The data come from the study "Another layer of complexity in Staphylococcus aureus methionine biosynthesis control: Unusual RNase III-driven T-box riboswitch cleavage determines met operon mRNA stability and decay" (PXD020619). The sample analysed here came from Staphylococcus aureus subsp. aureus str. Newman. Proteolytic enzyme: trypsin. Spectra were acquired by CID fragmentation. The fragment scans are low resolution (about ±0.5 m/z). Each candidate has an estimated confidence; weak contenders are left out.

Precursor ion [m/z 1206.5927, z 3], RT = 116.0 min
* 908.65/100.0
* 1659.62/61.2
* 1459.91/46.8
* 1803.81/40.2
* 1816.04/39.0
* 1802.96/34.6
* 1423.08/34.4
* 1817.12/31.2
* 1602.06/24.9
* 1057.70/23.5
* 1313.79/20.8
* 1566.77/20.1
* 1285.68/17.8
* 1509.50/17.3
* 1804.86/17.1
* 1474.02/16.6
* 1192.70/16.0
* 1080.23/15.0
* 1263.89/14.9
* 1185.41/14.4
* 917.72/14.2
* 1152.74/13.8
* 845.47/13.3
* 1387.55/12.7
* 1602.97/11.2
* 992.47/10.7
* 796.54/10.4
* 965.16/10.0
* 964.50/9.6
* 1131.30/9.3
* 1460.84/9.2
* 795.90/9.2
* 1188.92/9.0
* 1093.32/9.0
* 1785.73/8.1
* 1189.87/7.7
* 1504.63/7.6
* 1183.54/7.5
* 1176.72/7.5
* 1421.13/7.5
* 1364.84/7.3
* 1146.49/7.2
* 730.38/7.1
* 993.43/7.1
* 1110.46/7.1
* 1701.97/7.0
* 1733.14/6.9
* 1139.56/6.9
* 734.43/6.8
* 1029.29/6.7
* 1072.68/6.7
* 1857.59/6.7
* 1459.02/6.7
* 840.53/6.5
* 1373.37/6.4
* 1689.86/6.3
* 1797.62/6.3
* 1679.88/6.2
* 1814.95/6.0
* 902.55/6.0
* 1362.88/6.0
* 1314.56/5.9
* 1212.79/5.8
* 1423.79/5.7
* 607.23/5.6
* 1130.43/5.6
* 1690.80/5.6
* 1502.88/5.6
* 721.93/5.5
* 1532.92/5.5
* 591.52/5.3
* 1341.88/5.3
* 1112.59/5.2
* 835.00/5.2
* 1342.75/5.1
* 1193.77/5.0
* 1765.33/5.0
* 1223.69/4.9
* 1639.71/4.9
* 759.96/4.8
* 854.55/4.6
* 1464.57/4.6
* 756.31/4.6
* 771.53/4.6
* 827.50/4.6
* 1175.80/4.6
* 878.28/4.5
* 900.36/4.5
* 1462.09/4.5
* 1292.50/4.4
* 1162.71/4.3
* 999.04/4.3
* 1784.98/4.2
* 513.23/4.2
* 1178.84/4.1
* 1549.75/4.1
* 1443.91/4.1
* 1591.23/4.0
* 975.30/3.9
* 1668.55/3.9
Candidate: YHDADATAFGYEYGQIPQMPVAFQSSK(+8)PLIEK(+8), probability 0.99
Modifications: a heavy SILAC label on K27 and a heavy SILAC label on K32; Formula: C153[13C]12H241N35[15N]4O50S; Mass error: +1.2 ppm; Explained intensity: 60%; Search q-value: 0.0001; From protein: 5'-methylthioadenosine/S-adenosylhomocysteine nucleosidase (mtnN, A6QHE1); Protein's organism: Staphylococcus aureus; Observed mass: 3616.756 Da; Residues whose order the peaks leave open: D5-T7, G10-Y11, E12-Y13, P17-M19, F23-Q24, S25-K32
Labelled peaks: 917.72 y8, 1192.70 y10 +FQ, 1263.89 y11 +A, 1362.88 y12 +V, 1459.91 y13 +P, 1816.04 y16 +PQM, 908.65 y16++, 965.16 y17++ +I, 1029.29 y18++ +Q, 1057.70 y19++ +G, 1313.79 y23++, 1387.55 y24++ +F, 1423.08 y25++ +A, 1566.77 y28++ +DAT, 1602.06 y29++ +A, 1659.62 y30++ +D, 1152.74 y31+++ +H, 845.47 b8, 992.47 b9 +F, 1212.79 b11 +GY, 1504.63 b13 +EY, 1689.86 b15 +GQ, 1802.96 b16 +I, 1080.23 b19++ +PQM, 1175.80 y10-NH3, 827.50 b8-H2O, 964.50 a9, 993.43 b9 M+1, 1193.77 y10 M+1, 1460.84 y13 M+1, 1690.80 b15 M+1, 1803.81 b16 M+1, 1817.12 y16 M+1